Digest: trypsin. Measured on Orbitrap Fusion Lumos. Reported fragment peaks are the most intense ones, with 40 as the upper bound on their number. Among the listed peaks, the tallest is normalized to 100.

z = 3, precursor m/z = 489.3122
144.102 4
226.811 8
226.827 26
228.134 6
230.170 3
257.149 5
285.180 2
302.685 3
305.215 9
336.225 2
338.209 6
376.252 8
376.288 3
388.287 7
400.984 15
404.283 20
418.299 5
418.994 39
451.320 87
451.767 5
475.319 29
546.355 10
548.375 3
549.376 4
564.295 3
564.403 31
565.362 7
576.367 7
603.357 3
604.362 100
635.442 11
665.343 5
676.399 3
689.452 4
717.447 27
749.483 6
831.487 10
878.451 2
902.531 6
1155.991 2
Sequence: [TMTpro]-VAEINALK[TMTpro]
Conf.: confident
Mods: a TMTpro tag on the N-terminus and a TMTpro tag on K8 | Theoretical neutral mass: 1464.9161 Da | Mass error: -0.9 ppm
What each peak is: {"int. IN": 228.134, "cleaved tag": 305.215, "a1": 376.288, "b1": 404.283, "y1": 451.320, "b2": 475.319, "y2": 564.403, "a3": 576.367, "b3": 604.362, "y3": 635.442, "a4": 689.452, "b4": 717.447, "y4": 749.483, "b5": 831.487, "b6": 902.531}